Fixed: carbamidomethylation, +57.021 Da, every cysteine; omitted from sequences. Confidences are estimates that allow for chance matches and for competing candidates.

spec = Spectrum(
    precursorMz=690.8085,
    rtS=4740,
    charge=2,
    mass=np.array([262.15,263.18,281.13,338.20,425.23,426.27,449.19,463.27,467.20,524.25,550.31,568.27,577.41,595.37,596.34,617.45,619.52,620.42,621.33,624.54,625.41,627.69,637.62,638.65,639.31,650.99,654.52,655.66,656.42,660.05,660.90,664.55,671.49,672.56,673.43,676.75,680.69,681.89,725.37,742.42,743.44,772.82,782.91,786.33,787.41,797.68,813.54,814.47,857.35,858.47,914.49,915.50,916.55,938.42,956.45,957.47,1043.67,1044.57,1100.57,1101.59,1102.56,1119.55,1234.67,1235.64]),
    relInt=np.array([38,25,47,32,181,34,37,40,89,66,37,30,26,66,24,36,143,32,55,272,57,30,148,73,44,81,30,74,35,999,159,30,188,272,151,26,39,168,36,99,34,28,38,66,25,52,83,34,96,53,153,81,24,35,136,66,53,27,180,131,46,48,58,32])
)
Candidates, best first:
#1 [+27.9949]-DHGETAFAVYDK (confidence 85%)
#2 something else (confidence 15%)
PTMs: formylation on the N-terminus | Formula: C61H85N15O22 | Explained intensity: 47% | Cleavages seen: 11 of 11 | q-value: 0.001 | Protein match: Tenascin (TNC, P24821) | Residues: 2078-2089 | Measured neutral mass: 1379.602 Da
Fragment assignments: 262.15 (y2), 281.13 (b2), 338.20 (b3), 425.23 (y3), 426.27 (y3 13C), 449.19 (b4-H2O), 467.20 (b4), 524.25 (y4), 550.31 (b5-H2O), 568.27 (b5), 577.41 (y5-H2O), 595.37 (y5), 596.34 (y5 13C), 619.52 (y11^2), 621.33 (b6-H2O), 639.31 (b6), 681.89 (precursor-H2O^2), 725.37 (y6-NH3), 742.42 (y6), 743.44 (y6 13C), 786.33 (b7), 787.41 (b7 13C), 813.54 (y7), 814.47 (y7 13C), 857.35 (b8), 858.47 (b8 13C), 914.49 (y8), 915.50 (y8 13C), 938.42 (b9-H2O), 956.45 (b9), 957.47 (b9 13C), 1043.67 (y9), 1044.57 (y9 13C), 1100.57 (y10), 1101.59 (y10 13C), 1119.55 (b10), 1234.67 (b11), 1235.64 (b11 13C)

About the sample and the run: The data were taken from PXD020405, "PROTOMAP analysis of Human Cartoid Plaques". The specimen is from Homo sapiens. The sample: material: carotid atherosclerotic plaque tissue; clinical group: carotid atherosclerosis; method: SDS-PAGE in-gel tryptic digest, label-free LC-MS/MS; fraction: gel band 1. Proteins were cut into peptides with trypsin. For these spectra the fragmentation method was CID. The fragment scans are low resolution (about ±0.5 m/z).